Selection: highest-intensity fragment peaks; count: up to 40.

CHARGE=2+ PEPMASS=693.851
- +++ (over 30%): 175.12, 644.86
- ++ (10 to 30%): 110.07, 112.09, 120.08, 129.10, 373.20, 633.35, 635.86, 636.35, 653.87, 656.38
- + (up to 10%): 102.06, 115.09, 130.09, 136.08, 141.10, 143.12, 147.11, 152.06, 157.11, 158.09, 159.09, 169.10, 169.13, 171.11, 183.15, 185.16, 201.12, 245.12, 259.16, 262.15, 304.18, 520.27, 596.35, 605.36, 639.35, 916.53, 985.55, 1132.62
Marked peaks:
ion	m/z
y1 +R	175.12
y2 +S	262.15
y6	656.38
y8 +FI	916.53
b2 +RF	304.18
y1-H2O	157.11
y1-NH3	158.09
y2-NH3	245.12
y6-NH3	639.35
y9-H3PO4	985.55
y10-H3PO4	1132.62
b3-H3PO4	373.20
b4-H3PO4	520.27
b5-H3PO4	633.35
prec-H3PO4²⁺	644.86
int. SL	201.12
immonium R-NH3	112.09
immonium F	120.08
Peptide: RFS(ph)FIPPSLSR
Est. probability: 0.99
Elemental formula: C61H96N17O18P; Explained intensity: 56%; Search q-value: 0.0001; Source protein: non-specific serine/threonine protein kinase (stk-16, V5IQZ8); Residues: 987-997; Measured neutral mass: 1385.687 Da; Stretches of unproven order: R1-F2, F4-I5, P6-L9

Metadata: The sample is from Neurospora crassa. The sample: strain: FGSC 2489; genotype: wild type; medium: Vogel's salts, pre-grown on 2% sucrose; treatment: D-glucose; dose: 2 mM; time: 2 minute; extract: IMAC phosphopeptide enrichment. Digestion enzyme: trypsin. Mass spectrometer used: Q Exactive.